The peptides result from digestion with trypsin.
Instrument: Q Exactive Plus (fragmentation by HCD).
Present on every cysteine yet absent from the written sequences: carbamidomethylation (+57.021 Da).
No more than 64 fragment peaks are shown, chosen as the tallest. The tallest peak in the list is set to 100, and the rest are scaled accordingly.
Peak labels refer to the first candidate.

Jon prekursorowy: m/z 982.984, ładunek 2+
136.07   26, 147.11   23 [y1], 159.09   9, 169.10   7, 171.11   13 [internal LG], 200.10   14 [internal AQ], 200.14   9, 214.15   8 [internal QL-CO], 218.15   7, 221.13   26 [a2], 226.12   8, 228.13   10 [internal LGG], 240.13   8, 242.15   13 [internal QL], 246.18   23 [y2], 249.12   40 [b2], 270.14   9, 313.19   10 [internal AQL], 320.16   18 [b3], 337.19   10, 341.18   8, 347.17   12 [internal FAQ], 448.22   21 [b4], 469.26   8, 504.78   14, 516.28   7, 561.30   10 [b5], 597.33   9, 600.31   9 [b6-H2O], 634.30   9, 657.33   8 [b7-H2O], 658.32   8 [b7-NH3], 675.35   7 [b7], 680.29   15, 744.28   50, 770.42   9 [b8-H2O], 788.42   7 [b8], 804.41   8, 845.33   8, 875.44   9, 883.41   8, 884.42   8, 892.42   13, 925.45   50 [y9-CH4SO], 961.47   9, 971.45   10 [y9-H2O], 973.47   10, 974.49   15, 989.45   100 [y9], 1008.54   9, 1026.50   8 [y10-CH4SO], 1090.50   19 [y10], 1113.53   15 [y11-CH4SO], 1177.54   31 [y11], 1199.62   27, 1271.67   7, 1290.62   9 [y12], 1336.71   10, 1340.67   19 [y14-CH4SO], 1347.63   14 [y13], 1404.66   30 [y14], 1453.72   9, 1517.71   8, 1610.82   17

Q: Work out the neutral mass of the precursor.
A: 1963.953 Da; that is (m/z − 1.00728) times 2.

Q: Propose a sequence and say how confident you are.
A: TFAQLGGLSTPPEM[Oxidation]TGDVK
Match probability: 99%

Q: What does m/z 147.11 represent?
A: The ion observed at m/z 147.11 is y1. It represents the last residue (K), charge 1+.